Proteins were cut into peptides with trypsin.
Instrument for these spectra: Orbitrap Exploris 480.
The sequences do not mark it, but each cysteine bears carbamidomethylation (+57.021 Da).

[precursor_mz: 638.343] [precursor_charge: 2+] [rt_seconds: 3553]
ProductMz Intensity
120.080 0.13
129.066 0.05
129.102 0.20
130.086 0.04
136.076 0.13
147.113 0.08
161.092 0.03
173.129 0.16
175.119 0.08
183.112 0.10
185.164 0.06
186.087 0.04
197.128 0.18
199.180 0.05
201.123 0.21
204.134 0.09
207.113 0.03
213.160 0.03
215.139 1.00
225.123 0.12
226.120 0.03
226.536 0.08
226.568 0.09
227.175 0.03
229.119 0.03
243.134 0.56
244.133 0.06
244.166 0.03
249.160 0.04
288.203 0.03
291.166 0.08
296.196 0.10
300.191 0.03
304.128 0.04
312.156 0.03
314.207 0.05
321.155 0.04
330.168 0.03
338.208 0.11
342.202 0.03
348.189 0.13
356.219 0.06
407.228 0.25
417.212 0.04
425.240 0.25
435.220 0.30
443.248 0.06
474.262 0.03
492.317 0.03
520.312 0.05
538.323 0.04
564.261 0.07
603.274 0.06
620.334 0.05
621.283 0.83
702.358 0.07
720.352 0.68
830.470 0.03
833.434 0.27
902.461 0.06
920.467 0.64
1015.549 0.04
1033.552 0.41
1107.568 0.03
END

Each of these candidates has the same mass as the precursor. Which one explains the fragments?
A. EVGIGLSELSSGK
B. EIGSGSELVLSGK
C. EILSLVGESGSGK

C, sequence EILSLVGESGSGK.

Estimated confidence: 99%
Ions assigned: 215.139 a2 | 621.283 y7 | 720.352 y8 | 920.467 y10 | 243.134 b2 | 1033.552 y11 | 435.220 y5 | 833.434 y9 | 425.240 b4-18 | 201.123 int(LS) | 129.102 y1-18 | 173.129 int(LS-28) | 348.189 y4 | 225.123 b2-18 | 338.208 b3-18 | 183.112 int(LS-18) | 296.196 int(ILS-18) | 204.134 y2 | 147.113 y1 | 291.166 y3 | 564.261 y6 | 185.164 int(LV-28) | 443.248 b4 | 603.274 y7-18 | 356.219 b3 | 902.461 y10-18 | 314.207 int(ILS) | 199.180 int(IL-28) | 538.323 b5-18 | 1015.549 y11-18 | 130.086 y1-17 | 417.212 y5-18 | 300.191 int(SLV) | 227.175 int(IL) | 213.160 int(LV)